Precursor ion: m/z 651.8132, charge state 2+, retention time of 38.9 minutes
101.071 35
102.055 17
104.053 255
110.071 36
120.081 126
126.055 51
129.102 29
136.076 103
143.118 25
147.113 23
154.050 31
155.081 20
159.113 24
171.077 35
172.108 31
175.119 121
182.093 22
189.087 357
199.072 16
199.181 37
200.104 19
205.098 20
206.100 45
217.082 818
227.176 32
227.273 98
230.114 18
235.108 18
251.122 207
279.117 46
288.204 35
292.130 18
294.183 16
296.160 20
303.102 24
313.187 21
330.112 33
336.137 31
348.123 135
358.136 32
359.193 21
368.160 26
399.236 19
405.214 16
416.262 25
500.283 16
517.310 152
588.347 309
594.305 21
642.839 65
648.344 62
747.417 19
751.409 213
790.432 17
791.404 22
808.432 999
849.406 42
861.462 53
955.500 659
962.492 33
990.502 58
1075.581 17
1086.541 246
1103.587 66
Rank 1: SEMFGYATQLR
Confidence: 99%
Could also be: n/a
Molecular formula: C57H87N15O18S
Calculated monoisotopic mass: 1301.6074 Da
Backbone bonds with an ion: 9 of 10
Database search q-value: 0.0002
Neutral mass: 1301.612 Da
Residues the ladder does not order: S1-E2
Ion assignments: 101.071 imm Q, 102.055 imm E, 104.053 imm M, 120.081 imm F, 136.076 imm Y, 175.119 y1, 189.087 a2, 199.072 b2-H2O, 205.098 int. FG, 217.082 b2, 230.114 int. TQ, 235.108 int. YA, 251.122 int. MF-CO, 279.117 int. MF, 288.204 y2, 292.130 int. GYA, 330.112 b3-H2O, 336.137 int. MFG, 348.123 b3, 368.160 int. FGY, 399.236 y3-NH3, 416.262 y3, 500.283 y4-NH3, 517.310 y4, 588.347 y5, 751.409 y6, 791.404 y7-NH3, 808.432 y7, 955.500 y8, 1086.541 y9

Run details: Proteins were cut into peptides with trypsin. How were the ions fragmented? By HCD.